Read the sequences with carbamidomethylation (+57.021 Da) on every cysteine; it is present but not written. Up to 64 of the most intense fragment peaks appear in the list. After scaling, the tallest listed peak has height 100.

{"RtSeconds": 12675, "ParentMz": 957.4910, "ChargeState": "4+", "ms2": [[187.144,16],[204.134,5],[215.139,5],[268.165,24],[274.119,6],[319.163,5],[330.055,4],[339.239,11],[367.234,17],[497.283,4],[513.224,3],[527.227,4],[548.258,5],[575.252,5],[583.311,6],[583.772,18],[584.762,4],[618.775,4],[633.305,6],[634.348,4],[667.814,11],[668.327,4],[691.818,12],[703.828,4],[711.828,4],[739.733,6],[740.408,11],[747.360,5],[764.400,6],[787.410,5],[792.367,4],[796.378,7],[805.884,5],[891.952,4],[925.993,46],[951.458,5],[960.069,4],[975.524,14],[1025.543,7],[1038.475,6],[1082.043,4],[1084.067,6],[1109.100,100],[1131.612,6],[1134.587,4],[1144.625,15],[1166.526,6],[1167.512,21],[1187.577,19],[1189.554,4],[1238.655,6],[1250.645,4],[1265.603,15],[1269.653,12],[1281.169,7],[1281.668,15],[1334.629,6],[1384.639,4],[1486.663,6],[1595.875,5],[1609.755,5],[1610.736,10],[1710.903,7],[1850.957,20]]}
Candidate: INNAHTIGCNAVSWAPAVVPGSLIDHPSGQKPNYIK at M+1, very likely
Modified residues: only the fixed ones | Calculated monoisotopic mass: 3824.9421 Da | Intensity explained: 63% | Backbone bonds with an ion: 10 of 35 | From protein: Protein SEC13 homolog (SEC13, P55735) | Residues: 145-180 | Observed mass: 3825.935 Da (M+1 peak) | Order not shown by the fragments: I1-I7, G8-N10, S13-W14, P16-V18, P20-H26, P27-K31, P32-K36
Annotated peaks: {"634.348": "y5", "1131.612": "y10", "1850.957": "y17", "925.993": "y17++", "975.524": "y18++", "1109.100": "y21++", "739.733": "y21+++", "1144.625": "y22++", "1281.169": "y24++", "764.400": "b7", "548.258": "b10++", "1166.526": "b11", "583.772": "b11++", "1265.603": "b12", "633.305": "b12++", "1609.755": "b15", "1250.645": "y11-H2O", "575.252": "b11-NH3++", "1334.629": "b13-H2O", "667.814": "b13-H2O++", "796.378": "b15-H2O++", "187.144": "int. TI-CO", "215.139": "int. TI", "268.165": "int. PAV", "274.119": "int. SW", "367.234": "int. PAVV", "583.311": "int. PGSLID", "1281.668": "y24++ isotope"}

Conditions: Material from Homo sapiens was analysed. Experimental condition: material: cell lysate tryptic digest; method: 1D RP UHPLC-MS/MS, 480 min gradient. Proteins were subjected to digestion with trypsin. Fragmentation: HCD.